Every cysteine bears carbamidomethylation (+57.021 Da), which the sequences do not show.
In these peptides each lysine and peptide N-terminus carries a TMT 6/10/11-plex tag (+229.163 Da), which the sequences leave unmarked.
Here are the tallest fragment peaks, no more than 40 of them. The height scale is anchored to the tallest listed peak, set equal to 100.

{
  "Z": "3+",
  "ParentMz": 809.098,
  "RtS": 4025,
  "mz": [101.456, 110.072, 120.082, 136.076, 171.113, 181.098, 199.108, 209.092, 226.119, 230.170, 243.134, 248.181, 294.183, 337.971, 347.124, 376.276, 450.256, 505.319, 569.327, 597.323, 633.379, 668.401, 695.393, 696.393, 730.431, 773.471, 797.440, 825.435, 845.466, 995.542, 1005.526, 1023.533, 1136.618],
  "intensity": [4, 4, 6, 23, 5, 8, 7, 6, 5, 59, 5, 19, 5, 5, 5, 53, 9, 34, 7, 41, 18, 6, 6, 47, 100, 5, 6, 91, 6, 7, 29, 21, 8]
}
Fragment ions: y4 at 730.431, b5 at 825.435, cleaved tag at 230.170, y1 at 376.276, b4 at 696.393, b3 at 597.323, y2 at 505.319, b7-H2O at 1005.526, immonium Y at 136.076, b7 at 1023.533, y3 at 633.379, b2 at 450.256, b8 at 1136.618, int PT-H2O at 181.098, int PT at 199.108, a3 at 569.327, a7 at 995.542, a4 at 668.401, immonium F at 120.082, a5 at 797.440, int PQ at 226.119, int PT-CO at 171.113, int IE at 243.134
ID: GYFVEPTIIETTDPQEK (near certain, 99%)
Bond coverage: 10 of 16
Source protein: Delta-1-pyrroline-5-carboxylate dehydrogenase, mitochondrial (aldh4a1, Q7SY23)
Position in protein: 419-435

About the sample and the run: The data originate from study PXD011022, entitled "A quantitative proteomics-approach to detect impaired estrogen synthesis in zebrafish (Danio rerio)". Taxonomy: Danio rerio. The sample: material: testis; time: 21 days exposure. Digestion was done with trypsin. Spectra from Q Exactive.